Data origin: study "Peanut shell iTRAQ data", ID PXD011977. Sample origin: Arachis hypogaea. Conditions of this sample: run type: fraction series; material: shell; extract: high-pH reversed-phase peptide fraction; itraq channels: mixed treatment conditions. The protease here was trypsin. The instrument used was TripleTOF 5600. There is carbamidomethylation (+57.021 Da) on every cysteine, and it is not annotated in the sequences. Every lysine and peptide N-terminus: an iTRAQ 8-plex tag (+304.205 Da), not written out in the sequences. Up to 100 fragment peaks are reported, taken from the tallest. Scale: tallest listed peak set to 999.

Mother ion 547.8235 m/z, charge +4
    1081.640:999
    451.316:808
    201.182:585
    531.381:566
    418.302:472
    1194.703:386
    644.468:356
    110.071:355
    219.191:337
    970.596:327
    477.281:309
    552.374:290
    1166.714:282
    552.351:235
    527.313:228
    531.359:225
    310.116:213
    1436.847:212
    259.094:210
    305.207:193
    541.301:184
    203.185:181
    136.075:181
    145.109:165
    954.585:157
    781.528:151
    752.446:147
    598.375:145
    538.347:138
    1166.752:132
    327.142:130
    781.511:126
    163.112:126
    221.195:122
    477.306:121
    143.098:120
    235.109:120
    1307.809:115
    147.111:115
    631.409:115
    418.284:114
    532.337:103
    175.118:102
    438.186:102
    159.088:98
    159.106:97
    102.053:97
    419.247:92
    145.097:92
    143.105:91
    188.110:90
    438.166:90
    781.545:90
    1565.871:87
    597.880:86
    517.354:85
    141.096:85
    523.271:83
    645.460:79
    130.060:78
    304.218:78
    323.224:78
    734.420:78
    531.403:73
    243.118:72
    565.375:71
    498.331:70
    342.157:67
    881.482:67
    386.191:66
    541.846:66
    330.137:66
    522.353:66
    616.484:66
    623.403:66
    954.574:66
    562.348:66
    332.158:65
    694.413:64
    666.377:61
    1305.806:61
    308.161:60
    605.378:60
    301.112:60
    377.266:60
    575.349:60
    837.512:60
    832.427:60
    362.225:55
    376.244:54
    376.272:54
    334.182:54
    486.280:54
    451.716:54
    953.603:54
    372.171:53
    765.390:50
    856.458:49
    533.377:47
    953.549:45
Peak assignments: 451.316 y1, 552.374 y2, 623.403 y3, 752.446 y4, 881.482 y5, 418.302 b1, 531.381 b2, 644.468 b3, 781.528 b4, 477.281 b6++, 1081.640 b7, 1194.703 b8, 1307.809 b9, 1436.847 b10, 1565.871 b11, 1166.714 a8, 301.112 internal-GDQ, 310.116 internal-HGD, 110.071 immonium H
Call: LLIHGDQILEEATK
Reliability: very strong
Other candidates: -
Modifications: only the fixed ones; Mass error: -3.4 ppm; Residues the ladder does not order: G5-D6